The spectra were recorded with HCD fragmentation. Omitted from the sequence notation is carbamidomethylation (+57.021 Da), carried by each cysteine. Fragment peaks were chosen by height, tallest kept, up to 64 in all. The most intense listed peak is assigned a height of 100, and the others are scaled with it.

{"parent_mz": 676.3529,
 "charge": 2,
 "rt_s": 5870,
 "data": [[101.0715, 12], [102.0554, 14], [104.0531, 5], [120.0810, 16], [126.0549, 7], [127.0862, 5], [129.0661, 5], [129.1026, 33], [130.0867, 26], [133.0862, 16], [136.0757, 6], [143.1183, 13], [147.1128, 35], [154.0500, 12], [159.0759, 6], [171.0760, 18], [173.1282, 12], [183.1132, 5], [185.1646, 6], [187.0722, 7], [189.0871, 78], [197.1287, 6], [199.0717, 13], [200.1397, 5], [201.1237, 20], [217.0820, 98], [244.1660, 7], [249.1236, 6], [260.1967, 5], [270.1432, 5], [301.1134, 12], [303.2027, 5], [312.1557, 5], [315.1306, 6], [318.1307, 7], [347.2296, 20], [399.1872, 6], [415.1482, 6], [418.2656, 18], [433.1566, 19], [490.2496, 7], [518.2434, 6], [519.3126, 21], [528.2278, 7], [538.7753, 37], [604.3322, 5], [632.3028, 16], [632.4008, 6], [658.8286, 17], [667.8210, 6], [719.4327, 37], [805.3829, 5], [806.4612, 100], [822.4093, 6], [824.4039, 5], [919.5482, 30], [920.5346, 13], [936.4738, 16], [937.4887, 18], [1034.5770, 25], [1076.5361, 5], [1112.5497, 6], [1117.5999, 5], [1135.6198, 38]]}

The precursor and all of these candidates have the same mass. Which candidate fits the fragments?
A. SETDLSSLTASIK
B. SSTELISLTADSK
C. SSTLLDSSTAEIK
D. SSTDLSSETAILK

Candidate A: SETDLSSLTASIK.

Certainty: 0.99
Peak annotations: 102.0554 immonium E | 129.1026 y1-H2O | 130.0867 y1-NH3 | 147.1128 y1 | 159.0759 int AS | 173.1282 int LS-CO | 183.1132 int LS-H2O | 189.0871 a2 | 199.0717 b2-H2O | 201.1237 int LS | 217.0820 b2 | 260.1967 y2 | 318.1307 b3 | 347.2296 y3 | 415.1482 b4-H2O | 418.2656 y4 | 433.1566 b4 | 519.3126 y5 | 528.2278 b5-H2O | 632.4008 y6 | 719.4327 y7 | 806.4612 y8 | 919.5482 y9 | 1034.5770 y10 | 1117.5999 y11-H2O | 1135.6198 y11